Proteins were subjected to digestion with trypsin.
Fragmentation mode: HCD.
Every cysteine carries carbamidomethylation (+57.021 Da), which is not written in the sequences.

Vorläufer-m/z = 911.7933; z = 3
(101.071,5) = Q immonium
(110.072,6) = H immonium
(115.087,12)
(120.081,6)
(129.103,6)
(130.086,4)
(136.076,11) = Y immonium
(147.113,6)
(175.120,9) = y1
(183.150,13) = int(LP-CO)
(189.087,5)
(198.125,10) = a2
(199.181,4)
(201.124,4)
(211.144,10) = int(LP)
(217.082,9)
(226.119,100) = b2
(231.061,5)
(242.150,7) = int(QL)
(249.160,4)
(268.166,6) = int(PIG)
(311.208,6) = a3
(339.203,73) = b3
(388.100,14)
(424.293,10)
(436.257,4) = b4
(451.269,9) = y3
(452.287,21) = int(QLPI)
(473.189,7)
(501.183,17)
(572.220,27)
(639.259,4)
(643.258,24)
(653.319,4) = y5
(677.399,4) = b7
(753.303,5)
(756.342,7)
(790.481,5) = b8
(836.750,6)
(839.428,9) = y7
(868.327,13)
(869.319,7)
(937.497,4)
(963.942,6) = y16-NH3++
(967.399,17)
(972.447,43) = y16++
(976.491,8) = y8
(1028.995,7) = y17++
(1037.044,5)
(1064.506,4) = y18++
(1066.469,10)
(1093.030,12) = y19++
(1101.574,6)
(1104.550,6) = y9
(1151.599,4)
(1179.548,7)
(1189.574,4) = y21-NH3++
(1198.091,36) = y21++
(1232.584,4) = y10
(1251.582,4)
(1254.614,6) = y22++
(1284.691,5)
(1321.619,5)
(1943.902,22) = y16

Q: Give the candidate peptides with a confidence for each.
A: PQLPIGAIPSSYNYQQHSVSDYLR [99%]

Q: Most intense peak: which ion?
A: mz=226.119; ion=b2; description=the first 2 residues (PQ), charge 1+

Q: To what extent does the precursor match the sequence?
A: Referenced to the computed m/z of 911.7926, the error is +0.8 ppm.

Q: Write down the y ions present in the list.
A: y1, y3, y5, y7, y8, y9, y10, y16, y17, y18, y19, y21 and y22.